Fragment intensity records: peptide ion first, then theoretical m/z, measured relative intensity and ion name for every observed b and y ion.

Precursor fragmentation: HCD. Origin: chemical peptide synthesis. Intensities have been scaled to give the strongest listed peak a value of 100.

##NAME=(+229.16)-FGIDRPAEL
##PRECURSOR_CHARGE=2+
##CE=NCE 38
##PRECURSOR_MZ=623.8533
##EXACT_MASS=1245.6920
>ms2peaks
132.1019,11.6[y1]  261.1445,7.4[y2]  332.1816,4.2[y3]
377.2386,41.1[b1]  409.7397,83.2[b5++]  429.2344,35.8[y4]
434.2601,30.5[b2]  458.2661,4.2[b6++]  493.7847,13.7[b7++]
547.3442,67.4[b3]  558.3060,44.2[b8++]  585.3355,100.0[y5]
662.3711,100.0[b4]  700.3624,10.5[y6]  813.4465,6.3[y7]
818.4722,5.3[b5]  870.4680,44.2[y8]

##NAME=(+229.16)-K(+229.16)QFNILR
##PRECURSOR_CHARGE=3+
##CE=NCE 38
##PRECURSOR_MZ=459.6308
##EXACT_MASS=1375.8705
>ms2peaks
175.1190,55.0[y1]  288.2030,5.0[y2]  294.2177,8.0[b1++]
358.2470,16.0[b2++]  401.2871,4.0[y3]  431.7812,20.0[b3++]
488.8026,100.0[b4++]  515.3300,6.0[y4]  545.3447,22.0[b5++]
587.4281,1.0[b1]  601.8867,10.0[b6++]  662.3984,5.0[y5]
790.4570,7.0[y6]  976.5980,2.0[b4]

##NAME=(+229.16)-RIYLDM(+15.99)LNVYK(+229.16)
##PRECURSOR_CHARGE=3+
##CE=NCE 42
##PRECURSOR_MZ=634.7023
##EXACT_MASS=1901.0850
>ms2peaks
193.6393,4.0[b1++]  331.7130,4.0[b3++]  376.2757,43.0[y1]
386.2713,5.0[b1]  388.2550,4.0[b4++]  445.7685,100.0[b5++]
499.3554,1.0[b2]  519.2862,9.0[b6++]  539.3391,54.0[y2]
575.8282,2.0[b7++]  632.8497,4.0[b8++]  638.4075,13.0[y3]
662.4187,3.0[b3]  752.4504,10.0[y4]  775.5027,2.0[b4]
865.5345,2.0[y5]  890.5297,14.0[b5]

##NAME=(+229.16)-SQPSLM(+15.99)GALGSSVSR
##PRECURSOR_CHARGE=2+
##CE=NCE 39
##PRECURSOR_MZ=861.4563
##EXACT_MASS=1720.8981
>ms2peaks
175.1190,33.0[y1]  262.1510,9.0[y2]  317.2022,76.0[b1]
361.2194,8.0[y3]  445.2608,100.0[b2]  448.2514,11.0[y4]
535.2834,5.0[y5]  542.3136,4.0[b3]  592.3049,14.0[y6]
629.3456,20.0[b4]  705.3890,8.0[y7]  742.4297,18.0[b5]
776.4261,5.0[y8]  833.4476,22.0[y9]  889.4651,4.0[b6]
946.4865,2.0[b7]  1017.5236,3.0[b8]  1277.6519,2.0[y13]

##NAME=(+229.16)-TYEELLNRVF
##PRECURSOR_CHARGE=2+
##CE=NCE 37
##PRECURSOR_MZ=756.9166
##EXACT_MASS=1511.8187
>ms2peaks
166.0863,8.0[y1]  265.1547,5.0[y2]  331.2179,28.0[b1]
421.2558,10.0[y3]  494.2812,15.0[b2]  535.2987,7.0[y4]
623.3238,35.0[b3]  624.8429,95.0[b8++]  648.3828,9.0[y5]
674.3771,24.0[b9++]  752.3664,100.0[b4]  761.4669,34.0[y6]
865.4504,98.0[b5]  890.5094,32.0[y7]  978.5345,37.0[b6]
1019.5520,21.0[y8]  1092.5775,20.0[b7]  1182.6154,41.0[y9]

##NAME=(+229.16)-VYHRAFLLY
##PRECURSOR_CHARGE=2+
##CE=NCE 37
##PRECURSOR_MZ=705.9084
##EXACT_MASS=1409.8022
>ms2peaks
182.0812,18.4[y1]  295.1652,14.3[y2]  329.2386,44.9[b1]
393.2346,34.7[b4++]  408.2493,4.1[y3]  428.7532,16.3[b5++]
492.3019,30.6[b2]  502.2874,65.3[b6++]  558.8294,100.0[b7++]
615.3715,46.9[b8++]  629.3608,30.6[b3]  782.4559,20.4[y6]
785.4620,4.1[b4]  856.4991,4.1[b5]  919.5148,40.8[y7]
1003.5675,10.2[b6]  1082.5781,85.7[y8]  1116.6516,10.2[b7]

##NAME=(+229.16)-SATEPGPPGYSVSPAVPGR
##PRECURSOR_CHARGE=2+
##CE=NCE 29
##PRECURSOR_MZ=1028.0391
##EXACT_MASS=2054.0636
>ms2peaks
175.1190,4.0[y1]  317.2022,10.0[b1]  329.1932,38.0[y3]
388.2393,12.0[b2]  428.2616,3.0[y4]  489.2870,17.0[b3]
593.8144,2.0[y12++]  596.3515,12.0[y6]  618.3297,81.0[b4]
642.3408,10.0[y13++]  683.3835,8.0[y7]  715.3824,6.0[b5]
719.3779,6.0[y15++]  772.4039,17.0[b6]  782.4519,3.0[y8]
869.4839,9.0[y9]  1023.5308,3.0[b9]  1032.5472,2.0[y10]
1089.5687,3.0[y11]  1186.5941,15.0[b10]  1273.6262,4.0[b11]
1283.6743,17.0[y13]  1340.6957,9.0[y14]  1372.6946,7.0[b12]
1437.7485,100.0[y15]  1459.7267,9.0[b13]  1566.7911,6.0[y16]
1627.8165,3.0[b15]  1667.8387,7.0[y17]  1726.8849,12.0[b16]
1738.8759,5.0[y18]

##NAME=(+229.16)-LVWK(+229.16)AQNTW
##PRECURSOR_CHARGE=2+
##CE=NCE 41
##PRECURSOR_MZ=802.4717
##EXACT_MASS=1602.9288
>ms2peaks
205.0972,7.0[y1]  306.1448,6.0[y2]  343.2543,100.0[b1]
442.3227,91.0[b2]  493.3336,25.0[b4++]  528.8521,15.0[b5++]
592.8814,22.0[b6++]  628.4020,33.0[b3]  649.9029,20.0[b7++]
700.4268,3.0[b8++]  976.5413,19.0[y6]  985.6599,7.0[b4]
1056.6970,3.0[b5]  1162.6206,13.0[y7]  1261.6891,11.0[y8]
1298.7985,3.0[b7]

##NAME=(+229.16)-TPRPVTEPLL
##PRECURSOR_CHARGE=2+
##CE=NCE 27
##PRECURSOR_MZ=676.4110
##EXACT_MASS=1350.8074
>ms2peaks
132.1019,2.0[y1]  245.1860,4.0[y2]  331.2179,27.0[b1]
342.2387,37.0[y3]  390.7501,2.0[b5++]  441.2740,4.0[b6++]
471.2813,2.0[y4]  505.7953,72.0[b7++]  554.3217,24.0[b8++]
584.3718,6.0[b3]  610.8636,100.0[b9++]  671.3974,1.0[y6]
768.4502,2.0[y7]  780.4929,1.0[b5]  881.5406,2.0[b6]
1010.5832,13.0[b7]  1021.6041,12.0[y9]

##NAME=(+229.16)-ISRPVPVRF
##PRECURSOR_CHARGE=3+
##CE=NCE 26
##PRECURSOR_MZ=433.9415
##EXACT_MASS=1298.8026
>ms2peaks
166.0863,17.0[y1]  259.6579,5.0[y4++]  293.6974,100.0[b3++]
343.2543,9.0[b1]  357.7185,6.0[y6++]  391.7579,28.0[b5++]
430.2863,10.0[b2]  489.8185,28.0[b7++]  518.3085,77.0[y4]
714.4297,79.0[y6]

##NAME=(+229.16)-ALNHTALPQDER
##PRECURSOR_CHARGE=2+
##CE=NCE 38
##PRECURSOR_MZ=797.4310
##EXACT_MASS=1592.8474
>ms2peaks
175.1190,35.0[y1]  301.2073,33.0[b1]  304.1616,100.0[y2]
414.2914,23.0[b2]  419.2426,8.0[b6++]  528.3343,23.0[b3]
644.2998,28.0[y5]  665.3932,17.0[b4]  757.3839,9.0[y6]
766.4409,15.0[b5]  828.4210,15.0[y7]  837.4780,27.0[b6]
929.4687,20.0[y8]  950.5621,22.0[b7]  1066.5276,12.0[y9]
1180.5706,12.0[y10]  1290.7003,8.0[b10]  1293.6545,7.0[y11]

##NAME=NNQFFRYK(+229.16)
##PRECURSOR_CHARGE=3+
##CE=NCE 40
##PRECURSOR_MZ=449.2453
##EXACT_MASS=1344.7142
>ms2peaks
229.0931,6.0[b2]  348.2237,27.0[y3++]  357.1517,1.0[b3]
376.2757,80.0[y1]  421.7579,100.0[y4++]  495.2921,33.0[y5++]
539.3391,60.0[y2]  559.3214,9.0[y6++]  616.3429,6.0[y7++]

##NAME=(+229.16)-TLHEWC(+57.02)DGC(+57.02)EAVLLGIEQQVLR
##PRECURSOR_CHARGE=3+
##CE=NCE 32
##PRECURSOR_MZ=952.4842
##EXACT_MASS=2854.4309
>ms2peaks
175.1190,3.0[y1]  288.2030,2.0[y2]  355.7054,2.0[b4++]
387.2714,2.0[y3]  444.3019,2.0[b2]  448.7450,2.0[b5++]
515.3300,2.0[y4]  528.7604,3.0[b6++]  581.3608,5.0[b3]
586.2738,10.0[b7++]  614.7845,6.0[b8++]  643.3886,6.0[y5]
694.7999,14.0[b9++]  710.4034,8.0[b4]  759.3212,50.0[b10++]
772.4312,11.0[y6]  794.8397,100.0[b11++]  844.3740,41.0[b12++]
885.5153,8.0[y7]  896.4828,5.0[b5]  900.9160,11.0[b13++]
942.5367,50.0[y8]  957.4580,1.0[b14++]  985.9688,2.0[b15++]
1055.6207,26.0[y9]  1168.7048,23.0[y10]  1171.5404,4.0[b7]
1228.5618,2.0[b8]  1267.7732,8.0[y11]  1338.8103,5.0[y12]
1467.8529,2.0[y13]  1588.6721,1.0[b11]  1687.7406,1.0[b12]

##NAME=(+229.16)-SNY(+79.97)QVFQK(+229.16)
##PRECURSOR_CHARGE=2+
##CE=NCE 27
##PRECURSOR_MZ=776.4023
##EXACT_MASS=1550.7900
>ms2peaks
317.2022,48.0[b1]  376.2757,100.0[y1]  431.2452,18.0[b2]
504.3343,52.0[y2]  651.4027,62.0[y3]  674.2748,16.0[b3]
750.4711,19.0[y4]  802.3334,19.0[b4]  878.5297,9.0[y5]
901.4018,31.0[b5]  1048.4702,20.0[b6]  1121.5593,8.0[y6]
1176.5288,23.0[b7]  1235.6023,13.0[y7]